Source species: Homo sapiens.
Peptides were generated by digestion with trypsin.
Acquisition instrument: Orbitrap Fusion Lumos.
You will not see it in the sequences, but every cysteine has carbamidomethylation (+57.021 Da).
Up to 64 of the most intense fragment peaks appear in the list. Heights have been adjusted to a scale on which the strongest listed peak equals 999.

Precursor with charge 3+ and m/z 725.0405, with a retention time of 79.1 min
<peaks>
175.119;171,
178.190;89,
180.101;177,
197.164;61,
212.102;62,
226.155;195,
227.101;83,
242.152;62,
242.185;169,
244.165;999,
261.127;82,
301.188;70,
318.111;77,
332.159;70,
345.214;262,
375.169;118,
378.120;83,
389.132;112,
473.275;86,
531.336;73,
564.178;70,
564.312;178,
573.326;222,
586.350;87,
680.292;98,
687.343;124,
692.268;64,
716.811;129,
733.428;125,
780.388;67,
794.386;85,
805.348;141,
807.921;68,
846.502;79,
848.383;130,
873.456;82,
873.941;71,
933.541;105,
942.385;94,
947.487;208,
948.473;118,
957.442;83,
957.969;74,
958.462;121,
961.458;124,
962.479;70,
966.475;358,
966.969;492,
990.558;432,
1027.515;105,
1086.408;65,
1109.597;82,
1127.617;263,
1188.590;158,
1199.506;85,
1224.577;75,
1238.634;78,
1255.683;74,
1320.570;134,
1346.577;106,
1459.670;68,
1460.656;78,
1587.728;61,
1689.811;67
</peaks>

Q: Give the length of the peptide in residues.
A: Length: 19 residues.

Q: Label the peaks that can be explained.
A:
y(2) +PK: 244.17
y(3) +T: 345.21
y(4) +Q: 473.28
y(5) +L: 586.35
y(6) +F: 733.43
y(7) +L: 846.50
y(8) +S: 933.54
y(9) +G: 990.56
y(10) +H: 1127.62
y(10)²⁺: 564.31
y(11) +Q: 1255.68
y(14)²⁺ +MDL: 807.92
y(15)²⁺ +M: 873.46
y(17)²⁺ +GE: 966.48
b(2) +LK: 242.19
b(7): 805.35
b(14)²⁺: 794.39
y(2)-H2O: 226.16
y(10)-H2O: 1109.60
y(11)-NH3: 1238.63
y(17)-NH3²⁺: 957.97
internal-LQ: 242.15
internal-GEM: 318.11
y(17)²⁺+i: 966.97

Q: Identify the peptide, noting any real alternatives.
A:
#1 LKGEMMDLQHGSLFLQTPK - 0.99

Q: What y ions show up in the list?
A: y2, y3, y4, y5, y6, y7, y8, y9, y10, y11, y14, y15 and y17.